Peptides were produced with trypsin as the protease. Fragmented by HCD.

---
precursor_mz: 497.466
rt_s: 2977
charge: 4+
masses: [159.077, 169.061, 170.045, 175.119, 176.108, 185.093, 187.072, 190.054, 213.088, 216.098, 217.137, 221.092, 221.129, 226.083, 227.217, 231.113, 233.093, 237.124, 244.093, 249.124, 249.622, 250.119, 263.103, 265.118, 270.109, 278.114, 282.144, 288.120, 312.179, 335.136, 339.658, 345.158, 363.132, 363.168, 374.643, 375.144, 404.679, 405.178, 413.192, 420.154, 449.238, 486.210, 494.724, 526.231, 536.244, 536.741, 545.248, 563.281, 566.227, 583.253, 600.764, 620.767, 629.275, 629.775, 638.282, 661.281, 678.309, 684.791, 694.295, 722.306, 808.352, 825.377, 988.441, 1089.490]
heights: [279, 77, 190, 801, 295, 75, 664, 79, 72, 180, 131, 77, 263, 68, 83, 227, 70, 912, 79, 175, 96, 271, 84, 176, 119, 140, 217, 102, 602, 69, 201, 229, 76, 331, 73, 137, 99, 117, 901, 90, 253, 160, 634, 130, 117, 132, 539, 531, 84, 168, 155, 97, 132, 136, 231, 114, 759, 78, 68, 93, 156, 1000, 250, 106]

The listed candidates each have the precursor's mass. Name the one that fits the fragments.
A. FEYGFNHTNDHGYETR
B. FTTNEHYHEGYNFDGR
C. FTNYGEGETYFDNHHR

(C)

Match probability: 99%
Explained peaks: 159.08: int GE-CO | 169.06: int GE-H2O | 175.12: y1 | 187.07: int GE | 216.10: int TN | 221.09: int YG | 221.13: a2 | 226.08: int GEG-H2O | 231.11: b2-H2O | 237.12: int TY-CO | 244.09: int GEG | 249.12: b2 | 250.12: int NY-CO | 263.10: int FD | 265.12: int TY | 270.11: int GET-H2O | 278.11: int NY | 282.14: y4^2 | 288.12: int GET | 312.18: y2 | 335.14: int NYG | 339.66: y5^2 | 345.16: b3-H2O | 363.17: b3 | 404.68: y6-NH3^2 | 413.19: y6^2 | 449.24: y3 | 486.21: y7-NH3^2 | 494.72: y7^2 | 526.23: b4 | 536.24: y8-H2O^2 | 536.74: y8-H2O^2 M+1 | 545.25: y8^2 | 563.28: y4 | 566.23: b5-NH3 | 583.25: b5 | 600.76: y9-H2O^2 | 629.28: y10-H2O^2 | 629.78: y10-H2O^2 M+1 | 638.28: y10^2 | 661.28: y5-NH3 | 678.31: y5 | 722.31: y12-H2O^2 | 808.35: y6-NH3 | 825.38: y6 | 988.44: y7 | 1089.49: y8